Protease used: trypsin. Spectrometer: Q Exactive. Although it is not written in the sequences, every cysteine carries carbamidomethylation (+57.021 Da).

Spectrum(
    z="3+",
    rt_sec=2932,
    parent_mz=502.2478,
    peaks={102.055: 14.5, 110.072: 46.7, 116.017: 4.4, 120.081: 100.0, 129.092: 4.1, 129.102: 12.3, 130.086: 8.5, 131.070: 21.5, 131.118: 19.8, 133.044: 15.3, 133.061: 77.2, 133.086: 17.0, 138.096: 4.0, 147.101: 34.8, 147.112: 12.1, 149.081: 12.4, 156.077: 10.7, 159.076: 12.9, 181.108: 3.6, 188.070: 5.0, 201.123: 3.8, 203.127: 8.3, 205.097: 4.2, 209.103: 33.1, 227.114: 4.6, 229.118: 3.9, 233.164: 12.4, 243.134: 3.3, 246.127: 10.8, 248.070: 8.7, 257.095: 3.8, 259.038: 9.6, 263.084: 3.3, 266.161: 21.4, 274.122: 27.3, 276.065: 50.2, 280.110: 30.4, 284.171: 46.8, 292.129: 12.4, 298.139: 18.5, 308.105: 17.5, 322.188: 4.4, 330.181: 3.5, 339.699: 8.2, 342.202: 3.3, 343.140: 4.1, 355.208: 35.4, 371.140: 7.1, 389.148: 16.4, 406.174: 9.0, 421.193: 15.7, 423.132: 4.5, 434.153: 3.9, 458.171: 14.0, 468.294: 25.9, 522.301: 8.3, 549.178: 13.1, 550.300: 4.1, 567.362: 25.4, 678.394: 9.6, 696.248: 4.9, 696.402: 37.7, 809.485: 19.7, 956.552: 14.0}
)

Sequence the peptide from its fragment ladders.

A neutral mass of 1503.722 Da follows from the precursor at m/z 502.2478 with charge 3+.

y-ion ladder, read starting at the C-terminus, from H2O plus a proton (19.018):
y1 147.112: +128.094 = K
y2 284.171: +137.059 = H
y3 355.208: +71.037 = A
y4 468.294: +113.086 = L/I
y5 567.362: +99.068 = V
y6 696.402: +129.040 = E
y7 809.485: +113.083 = L/I
y8 956.552: +147.067 = F
Mass difference, last y ion to MH+: 548.18 = a gap, left open

The b series is read from the N-terminus and starts from a proton (1.007):
b2 276.065: +275.058 = a gap that could be C(+57.02) + D
b3 389.148: +113.083 = L/I
b4 549.178: +160.030 = C(+57.02)
b5 696.248: +147.070 = F

The steps fix [gap 275.058]LCFLEVLAHK, where a mass stands for residues that they leave open. Any L could be I.

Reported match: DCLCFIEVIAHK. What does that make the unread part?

DC(+57.02) weighs 275.058, for the gap of 275.058.
The peptide's calculated mass is 1503.721 Da.

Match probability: 99%
Annotated peaks: Imm-E at 102.06 | Imm-H at 110.07 | Imm-F at 120.08 | y1-H2O at 129.10 | y1-NH3 at 130.09 | Imm-C(cam) at 133.04 | y1 at 147.11 | int(AH-CO) at 181.11 | int(EV-CO) at 201.12 | int(AH) at 209.10 | int(EV) at 229.12 | int(IE) at 243.13 | int(CL-CO) at 246.13 | a2 at 248.07 | y2-H2O at 266.16 | int(CL) at 274.12 | b2 at 276.07 | int(CF-CO) at 280.11 | y2 at 284.17 | int(CF) at 308.11 | int(IAH) at 322.19 | y6-H2O++ at 339.70 | int(IEV) at 342.20 | y3 at 355.21 | b3-H2O at 371.14 | b3 at 389.15 | int(CLC) at 434.15 | y4 at 468.29 | b4 at 549.18 | y5 at 567.36 | y6-H2O at 678.39 | b5 at 696.25 | y6 at 696.40 | y7 at 809.49 | y8 at 956.55